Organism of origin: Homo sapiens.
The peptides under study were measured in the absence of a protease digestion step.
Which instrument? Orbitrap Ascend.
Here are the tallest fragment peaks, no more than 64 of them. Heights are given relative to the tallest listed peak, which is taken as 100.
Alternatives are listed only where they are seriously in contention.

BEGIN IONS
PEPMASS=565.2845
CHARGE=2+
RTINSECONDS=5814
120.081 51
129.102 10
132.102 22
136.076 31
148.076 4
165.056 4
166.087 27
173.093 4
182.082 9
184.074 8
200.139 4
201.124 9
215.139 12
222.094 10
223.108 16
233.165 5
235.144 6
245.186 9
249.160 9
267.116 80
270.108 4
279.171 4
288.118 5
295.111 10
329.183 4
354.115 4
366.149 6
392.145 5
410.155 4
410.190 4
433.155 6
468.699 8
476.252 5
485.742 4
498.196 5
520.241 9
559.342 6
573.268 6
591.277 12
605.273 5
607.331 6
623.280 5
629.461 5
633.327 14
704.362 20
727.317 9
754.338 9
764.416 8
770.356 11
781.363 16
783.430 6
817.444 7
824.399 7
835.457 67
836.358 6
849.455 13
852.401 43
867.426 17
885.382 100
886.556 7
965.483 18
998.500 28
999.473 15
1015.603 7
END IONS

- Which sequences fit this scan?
  MYAKEFDLL 99%

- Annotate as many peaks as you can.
  120.081 [immonium F], 132.102 [y(1)], 136.076 [immonium Y], 200.139 [internal AK], 245.186 [y(2)], 267.116 [a(2)], 295.111 [b(2)], 329.183 [internal AKE], 366.149 [b(3)], 392.145 [internal EFD], 476.252 [internal AKEF], 520.241 [internal KEFD], 605.273 [b(5)-H2O], 764.416 [y(6)], 770.356 [b(6)], 817.444 [y(7)-H2O], 835.457 [y(7)], 885.382 [b(7)]

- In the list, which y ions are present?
  y1, y2, y6 and y7.

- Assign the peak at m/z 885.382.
  m/z 885.382 is assigned as b(7), that is, the first 7 residues (MYAKEFD), charge 1+.

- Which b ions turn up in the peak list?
  b2, b3, b6 and b7.

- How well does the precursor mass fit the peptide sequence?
  The expected m/z is 565.2835, making the error +1.7 ppm.